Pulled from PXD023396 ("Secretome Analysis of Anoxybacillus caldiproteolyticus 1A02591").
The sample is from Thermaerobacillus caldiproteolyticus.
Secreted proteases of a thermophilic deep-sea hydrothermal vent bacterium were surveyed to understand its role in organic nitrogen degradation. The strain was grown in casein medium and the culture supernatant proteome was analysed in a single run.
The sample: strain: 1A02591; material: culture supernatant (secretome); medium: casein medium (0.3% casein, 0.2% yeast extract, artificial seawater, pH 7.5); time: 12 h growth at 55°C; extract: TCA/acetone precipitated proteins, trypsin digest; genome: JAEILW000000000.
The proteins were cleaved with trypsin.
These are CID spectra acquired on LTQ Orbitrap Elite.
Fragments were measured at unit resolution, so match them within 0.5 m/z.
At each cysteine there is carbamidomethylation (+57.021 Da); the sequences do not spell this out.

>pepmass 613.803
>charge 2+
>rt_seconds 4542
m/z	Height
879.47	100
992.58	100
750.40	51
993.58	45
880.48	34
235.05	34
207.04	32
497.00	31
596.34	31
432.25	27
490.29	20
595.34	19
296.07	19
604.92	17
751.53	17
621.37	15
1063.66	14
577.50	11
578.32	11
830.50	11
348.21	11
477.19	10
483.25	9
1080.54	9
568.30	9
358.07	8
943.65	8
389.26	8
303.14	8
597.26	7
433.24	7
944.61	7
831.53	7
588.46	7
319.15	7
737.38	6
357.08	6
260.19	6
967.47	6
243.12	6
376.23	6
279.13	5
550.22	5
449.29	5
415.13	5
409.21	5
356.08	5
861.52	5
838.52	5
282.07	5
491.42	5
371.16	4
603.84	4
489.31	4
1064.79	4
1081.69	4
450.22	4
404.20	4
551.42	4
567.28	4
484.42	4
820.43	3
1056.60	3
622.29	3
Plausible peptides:
1) YAIEEMTELK | confident
Formula: C54H87N11O19S
Intensity explained: 67%
Bond coverage: 9 of 9
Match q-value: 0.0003
Protein match: Acyl-CoA reductase-like NAD-dependent aldehyde dehydrogenase (HNR31_002933, A0A7V9Z8R0)
Neutral mass: 1225.591 Da
Marked peaks:
- a2+, 207.04
- b2+, 235.05
- y2-NH3+, 243.12
- y2+, 260.19
- b3+, 348.21
- y3+, 389.26
- a4+, 449.29
- b4+, 477.19
- y4+, 490.29
- y4+ iso1, 491.42
- y8++, 497.00
- p-H2O++, 604.92
- y5+, 621.37
- y5+ iso1, 622.29
- b6+, 737.38
- y6+, 750.40
- y6+ iso1, 751.53
- b7-H2O+, 820.43
- b7+, 838.52
- y7-H2O+, 861.52
- y7+, 879.47
- y7+ iso1, 880.48
- b8+, 967.47
- y8+, 992.58
- y8+ iso1, 993.58
- y9+, 1063.66
- y9+ iso1, 1064.79
- b9+, 1080.54
- b9+ iso1, 1081.69